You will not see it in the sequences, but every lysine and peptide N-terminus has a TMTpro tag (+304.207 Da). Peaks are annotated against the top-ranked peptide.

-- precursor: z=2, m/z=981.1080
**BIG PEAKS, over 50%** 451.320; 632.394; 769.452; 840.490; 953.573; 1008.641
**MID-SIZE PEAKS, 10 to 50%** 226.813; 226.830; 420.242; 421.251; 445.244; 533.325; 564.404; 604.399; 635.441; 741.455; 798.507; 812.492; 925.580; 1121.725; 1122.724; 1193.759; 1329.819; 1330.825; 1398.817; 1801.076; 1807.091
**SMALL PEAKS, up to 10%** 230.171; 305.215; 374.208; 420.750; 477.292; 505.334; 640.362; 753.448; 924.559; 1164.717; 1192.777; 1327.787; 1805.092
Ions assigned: 451.320 (y1), 564.404 (y2), 635.441 (y3), 798.507 (y4), 1008.641 (y6), 1121.725 (y7), 1329.819 (y9), 420.242 (b1), 533.325 (b2), 632.394 (b3), 769.452 (b4), 840.490 (b5), 953.573 (b6), 477.292 (b6^2), 505.334 (a2), 604.399 (a3), 741.455 (a4), 812.492 (a5), 925.580 (a6), 374.208 (internal-PLY), 445.244 (internal-PLYA), 305.215 (whole tag), 1122.724 (y7 M+1)
Interpretation: DLVHAIPLYAIK
Conf.: high
Modifications: only the fixed ones
Chemical formula: C81[13C]14H155N17[15N]4O22
Precursor mass error: +0.4 ppm
Matched intensity: 78%
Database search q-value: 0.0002
Measured neutral mass: 1960.201 Da

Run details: The protease here was trypsin. The experiment used Orbitrap Fusion Lumos as its mass spectrometer.